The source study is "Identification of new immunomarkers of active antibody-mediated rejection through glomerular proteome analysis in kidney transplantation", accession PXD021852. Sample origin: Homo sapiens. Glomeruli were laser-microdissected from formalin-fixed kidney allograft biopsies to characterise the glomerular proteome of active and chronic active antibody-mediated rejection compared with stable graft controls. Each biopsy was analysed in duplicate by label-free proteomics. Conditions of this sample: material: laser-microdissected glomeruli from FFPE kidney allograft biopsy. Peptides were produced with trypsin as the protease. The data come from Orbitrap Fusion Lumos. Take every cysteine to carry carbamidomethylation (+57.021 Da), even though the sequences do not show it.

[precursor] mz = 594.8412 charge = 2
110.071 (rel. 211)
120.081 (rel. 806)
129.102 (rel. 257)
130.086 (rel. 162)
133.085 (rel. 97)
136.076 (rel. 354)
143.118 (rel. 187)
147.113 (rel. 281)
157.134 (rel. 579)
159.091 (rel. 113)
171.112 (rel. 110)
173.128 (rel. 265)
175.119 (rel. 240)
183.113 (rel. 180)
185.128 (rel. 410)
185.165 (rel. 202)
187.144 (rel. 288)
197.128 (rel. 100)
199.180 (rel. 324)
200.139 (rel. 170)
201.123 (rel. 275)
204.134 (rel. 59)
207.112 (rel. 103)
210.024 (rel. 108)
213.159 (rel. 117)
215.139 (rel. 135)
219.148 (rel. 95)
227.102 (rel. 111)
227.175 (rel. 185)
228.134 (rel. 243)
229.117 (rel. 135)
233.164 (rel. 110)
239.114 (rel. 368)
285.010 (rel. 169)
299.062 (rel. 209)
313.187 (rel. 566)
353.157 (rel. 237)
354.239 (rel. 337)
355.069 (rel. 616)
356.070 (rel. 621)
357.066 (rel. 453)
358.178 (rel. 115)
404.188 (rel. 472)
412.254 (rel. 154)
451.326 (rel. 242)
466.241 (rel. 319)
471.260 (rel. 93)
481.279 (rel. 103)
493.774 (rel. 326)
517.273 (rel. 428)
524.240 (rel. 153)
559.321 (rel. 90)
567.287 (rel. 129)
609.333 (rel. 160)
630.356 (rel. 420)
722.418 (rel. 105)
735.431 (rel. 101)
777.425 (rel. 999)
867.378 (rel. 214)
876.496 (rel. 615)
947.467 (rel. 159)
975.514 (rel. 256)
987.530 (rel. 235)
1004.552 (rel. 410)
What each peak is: immonium F = 120.081; a2 = 157.134; y1 = 175.119; b2 = 185.128; internal LGG = 228.134; b3 = 313.187; y4 = 404.188; b4 = 412.254; y9-H2O^2+ = 493.774; y5 = 517.273; b5 = 559.321; y6 = 630.356; y7 = 777.425; y8 = 876.496; y9-NH3 = 987.530; y9 = 1004.552
Interpretation: AIQVFLLGGS(+27.99)R (85%)
Modifications: formylation on S10
Formula: C54H89N15O15
Monoisotopic mass: 1187.6663 Da
Error: +1.3 ppm
Backbone bonds with an ion: 7 of 10
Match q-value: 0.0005
Protein: Laminin subunit alpha-5 (LAMA5, O15230)
Protein positions: 3026-3036
Species: Homo sapiens
Order taken from the database: A1-I2, G8-S10